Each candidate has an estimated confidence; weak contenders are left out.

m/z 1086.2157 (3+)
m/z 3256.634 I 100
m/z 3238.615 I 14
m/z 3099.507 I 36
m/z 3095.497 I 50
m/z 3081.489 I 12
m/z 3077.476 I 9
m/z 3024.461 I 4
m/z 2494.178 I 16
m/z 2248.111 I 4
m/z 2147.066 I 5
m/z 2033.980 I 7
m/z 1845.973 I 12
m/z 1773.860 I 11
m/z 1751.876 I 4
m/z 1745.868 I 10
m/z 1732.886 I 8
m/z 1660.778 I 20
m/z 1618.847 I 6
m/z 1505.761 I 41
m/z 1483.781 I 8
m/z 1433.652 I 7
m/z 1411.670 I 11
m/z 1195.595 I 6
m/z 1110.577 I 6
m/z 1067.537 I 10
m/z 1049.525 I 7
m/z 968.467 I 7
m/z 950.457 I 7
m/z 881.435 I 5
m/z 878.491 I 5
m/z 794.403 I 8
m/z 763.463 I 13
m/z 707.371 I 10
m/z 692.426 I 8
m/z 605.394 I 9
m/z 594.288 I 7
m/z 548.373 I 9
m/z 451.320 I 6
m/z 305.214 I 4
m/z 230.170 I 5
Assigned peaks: -
Candidates: no peptide assigned

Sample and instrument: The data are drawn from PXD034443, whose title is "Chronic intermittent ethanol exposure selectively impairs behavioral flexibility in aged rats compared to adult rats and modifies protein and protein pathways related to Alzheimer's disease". Organism(s): Rattus norvegicus. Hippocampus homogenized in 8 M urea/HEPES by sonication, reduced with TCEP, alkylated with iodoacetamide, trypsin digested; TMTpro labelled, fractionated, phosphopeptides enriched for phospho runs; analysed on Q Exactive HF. Sample details: material: hippocampus; time: aged (70 weeks old at start); tmt mix: ethanol gavage and water gavage rats; fraction: 2. Protein cleavage by trypsin. The mass spectrometer used for acquisition was Q Exactive HF.